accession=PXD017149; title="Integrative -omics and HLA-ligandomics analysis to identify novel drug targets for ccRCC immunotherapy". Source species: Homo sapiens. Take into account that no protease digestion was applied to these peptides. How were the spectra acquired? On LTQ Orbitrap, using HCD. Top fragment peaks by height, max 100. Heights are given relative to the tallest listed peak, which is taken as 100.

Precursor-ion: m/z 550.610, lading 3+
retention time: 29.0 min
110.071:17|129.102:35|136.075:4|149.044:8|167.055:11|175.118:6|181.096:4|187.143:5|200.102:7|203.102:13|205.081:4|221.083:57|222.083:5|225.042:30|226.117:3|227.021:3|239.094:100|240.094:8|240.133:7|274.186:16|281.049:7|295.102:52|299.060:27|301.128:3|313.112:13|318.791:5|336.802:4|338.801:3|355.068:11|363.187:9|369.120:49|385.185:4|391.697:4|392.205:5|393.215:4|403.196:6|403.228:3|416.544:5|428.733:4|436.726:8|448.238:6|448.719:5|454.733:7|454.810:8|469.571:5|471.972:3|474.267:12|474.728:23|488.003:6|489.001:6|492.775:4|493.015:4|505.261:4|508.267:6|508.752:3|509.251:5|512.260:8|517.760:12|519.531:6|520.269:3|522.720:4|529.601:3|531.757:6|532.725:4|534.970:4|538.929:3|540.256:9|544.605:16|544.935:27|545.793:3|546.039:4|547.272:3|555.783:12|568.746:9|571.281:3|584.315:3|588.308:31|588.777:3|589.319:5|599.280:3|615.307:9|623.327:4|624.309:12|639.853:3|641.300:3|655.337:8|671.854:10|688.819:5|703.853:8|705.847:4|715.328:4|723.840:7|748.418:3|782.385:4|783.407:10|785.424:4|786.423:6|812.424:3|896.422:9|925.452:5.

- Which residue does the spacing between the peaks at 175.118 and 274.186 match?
  The step is 99.068; valine (V) has residue mass 99.068 and matches it.

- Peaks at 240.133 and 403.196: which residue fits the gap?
  Measured gap 163.063 versus residue mass 163.063: a match to tyrosine (Y).

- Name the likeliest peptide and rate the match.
  (-17.03)-QKYHTINGHNAEVR 99%

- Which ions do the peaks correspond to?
  y1 at 175.118; y2 at 274.186; y3 at 403.228; y4 at 474.267; y5 at 588.308; y6^2 at 363.187; y7 at 782.385; y7^2 at 391.697; y8 at 896.422; y8^2 at 448.719; y9^2 at 505.261; y10^2 at 555.783; y11^3 at 416.544; y12^2 at 705.847; b2 at 240.133; b3 at 403.196; b4 at 540.256; b5 at 641.300; b8 at 925.452; b9^2 at 531.757; b10^2 at 588.777; b12^2 at 688.819; y5-NH3 at 571.281; y10-NH3^2 at 547.272; y11-H2O^2 at 615.307; b3-H2O at 385.185; a4 at 512.260; parent-H2O^3 at 544.605; parent-NH3^3 at 544.935; H immonium at 110.071; Y immonium at 136.075